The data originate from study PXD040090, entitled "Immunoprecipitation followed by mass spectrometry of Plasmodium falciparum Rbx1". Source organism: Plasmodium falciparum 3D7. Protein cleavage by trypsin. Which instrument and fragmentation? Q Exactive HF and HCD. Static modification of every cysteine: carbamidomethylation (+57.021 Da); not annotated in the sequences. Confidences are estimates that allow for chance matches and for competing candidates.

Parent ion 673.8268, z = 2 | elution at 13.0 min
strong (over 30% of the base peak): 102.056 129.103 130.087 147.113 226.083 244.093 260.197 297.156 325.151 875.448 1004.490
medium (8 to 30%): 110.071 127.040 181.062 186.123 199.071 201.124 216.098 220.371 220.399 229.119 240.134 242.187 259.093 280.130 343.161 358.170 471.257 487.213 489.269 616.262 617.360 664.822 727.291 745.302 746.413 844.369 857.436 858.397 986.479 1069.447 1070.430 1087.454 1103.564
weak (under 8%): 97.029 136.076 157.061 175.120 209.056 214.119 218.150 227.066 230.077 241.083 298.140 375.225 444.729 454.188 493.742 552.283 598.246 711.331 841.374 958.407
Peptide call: ENVEEEKNDIK
Probability correct: 99%
Calculated mass: 1345.6361 Da
Precursor mass error: +2.2 ppm
Matched intensity: 76%
Cleavages seen: 9 of 10
Precursor neutral mass: 1345.639 Da
Order not fixed by the main ion series: E1-N2
Annotated peaks: 102.056: a1, 129.103: y1-H2O, 130.087: y1-NH3, 147.113: y1, 186.123: int. NV-CO, 201.124: int. VE-CO, 214.119: int. NV, 216.098: a2, 226.083: b2-H2O, 227.066: b2-NH3, 229.119: int. VE, 230.077: int. ND, 241.083: int. EE-H2O, 242.187: y2-H2O, 244.093: b2, 259.093: int. EE, 260.197: y2, 325.151: b3-H2O, 343.161: b3, 358.170: int. KND, 375.225: y3, 471.257: y4-H2O, 487.213: int. EKND, 489.269: y4, 493.742: y8-H2O²⁺, 552.283: y9²⁺, 617.360: y5, 664.822: precursor-H2O²⁺, 746.413: y6, 857.436: y7-H2O, 875.448: y7, 986.479: y8-H2O, 1004.490: y8, 1069.447: b9-H2O, 1070.430: b9-NH3, 1087.454: b9, 1103.564: y9